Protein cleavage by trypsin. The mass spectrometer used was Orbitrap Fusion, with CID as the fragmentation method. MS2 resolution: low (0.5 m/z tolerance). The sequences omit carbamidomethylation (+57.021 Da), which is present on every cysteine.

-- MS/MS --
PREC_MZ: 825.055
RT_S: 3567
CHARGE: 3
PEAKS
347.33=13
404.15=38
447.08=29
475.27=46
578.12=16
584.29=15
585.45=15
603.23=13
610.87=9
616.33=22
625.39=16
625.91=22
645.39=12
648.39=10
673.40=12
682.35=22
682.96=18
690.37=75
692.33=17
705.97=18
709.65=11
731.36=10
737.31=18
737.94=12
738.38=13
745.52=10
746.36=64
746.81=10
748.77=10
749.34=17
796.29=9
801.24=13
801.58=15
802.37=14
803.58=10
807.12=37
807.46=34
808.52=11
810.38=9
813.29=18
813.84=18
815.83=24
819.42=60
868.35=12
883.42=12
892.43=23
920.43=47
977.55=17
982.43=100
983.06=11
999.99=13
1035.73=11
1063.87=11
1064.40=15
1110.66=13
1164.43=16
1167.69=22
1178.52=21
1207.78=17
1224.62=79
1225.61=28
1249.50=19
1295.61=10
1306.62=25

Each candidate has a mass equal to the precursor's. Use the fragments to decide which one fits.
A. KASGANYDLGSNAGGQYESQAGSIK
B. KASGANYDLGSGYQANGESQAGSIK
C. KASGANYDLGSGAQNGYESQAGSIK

KASGANYDLGSNAGGQYESQAGSIK, choice A.

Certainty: near certain
Annotated peaks: 404.15 y4; 475.27 y5; 603.23 y6; 690.37 y7; 819.42 y8; 982.43 y9; 1110.66 y10; 1167.69 y11; 584.29 y11²⁺; 1224.62 y12; 1295.61 y13; 648.39 y13²⁺; 749.34 y15²⁺; 692.33 b7; 807.46 b8; 920.43 b9; 977.55 b10; 1178.52 b12; 1249.50 b13; 625.39 b13²⁺; 1306.62 b14; 682.35 b15²⁺; 746.36 b16²⁺; 999.99 b20²⁺; 1035.73 b21²⁺; 1063.87 b22²⁺; 616.33 b13-H2O²⁺; 737.31 b16-H2O²⁺; 673.40 b15-H2O²⁺ or y7-NH3; 892.43 b18²⁺ or a9; 808.52 b8 13C; 1225.61 y12 13C